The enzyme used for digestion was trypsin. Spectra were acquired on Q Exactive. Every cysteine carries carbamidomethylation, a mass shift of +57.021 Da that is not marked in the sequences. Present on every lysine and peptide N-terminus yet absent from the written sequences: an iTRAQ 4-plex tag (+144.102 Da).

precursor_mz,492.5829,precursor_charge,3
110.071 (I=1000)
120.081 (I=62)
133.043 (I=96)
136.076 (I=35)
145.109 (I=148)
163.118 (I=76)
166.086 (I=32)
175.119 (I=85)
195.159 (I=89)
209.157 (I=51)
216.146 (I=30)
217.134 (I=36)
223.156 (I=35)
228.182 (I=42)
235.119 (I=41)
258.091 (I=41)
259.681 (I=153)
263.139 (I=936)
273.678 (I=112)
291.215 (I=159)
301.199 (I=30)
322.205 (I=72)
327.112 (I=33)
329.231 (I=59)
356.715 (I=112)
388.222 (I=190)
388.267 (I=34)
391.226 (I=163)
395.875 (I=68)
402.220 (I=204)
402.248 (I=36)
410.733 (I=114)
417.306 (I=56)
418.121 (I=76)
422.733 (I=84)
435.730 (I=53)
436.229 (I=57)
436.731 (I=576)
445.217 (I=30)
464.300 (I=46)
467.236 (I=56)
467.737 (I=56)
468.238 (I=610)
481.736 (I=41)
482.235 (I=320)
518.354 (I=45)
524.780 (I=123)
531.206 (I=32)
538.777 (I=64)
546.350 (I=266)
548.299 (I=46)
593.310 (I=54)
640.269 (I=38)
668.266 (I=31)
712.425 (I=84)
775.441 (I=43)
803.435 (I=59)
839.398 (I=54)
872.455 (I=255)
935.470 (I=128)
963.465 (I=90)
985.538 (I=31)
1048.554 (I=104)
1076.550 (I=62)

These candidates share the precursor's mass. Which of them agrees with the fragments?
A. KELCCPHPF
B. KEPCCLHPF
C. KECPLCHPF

B
Number of matched b and y ions: 8 for A, 13 for B and 10 for C.

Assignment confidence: 99%
Fragment matches: imm. H = 110.07, imm. F = 120.08, imm. C(cam) = 133.04, tag ion = 145.11, y(1)+ = 166.09, b(1)++ = 209.16, internal HP = 235.12, internal PC = 258.09, y(2)+ = 263.14, b(2)++ = 273.68, b(3)++ = 322.21, b(4)++ = 402.22, b(1)+ = 417.31, internal PCC = 418.12, b(5)++ = 482.24, a(2)+ = 518.35, internal PCCL = 531.21, b(6)++ = 538.78, b(2)+ = 546.35, internal PCCLH = 668.27, a(4)+ = 775.44, b(4)+ = 803.44, a(5)+ = 935.47, b(5)+ = 963.47, a(6)+ = 1048.55, b(6)+ = 1076.55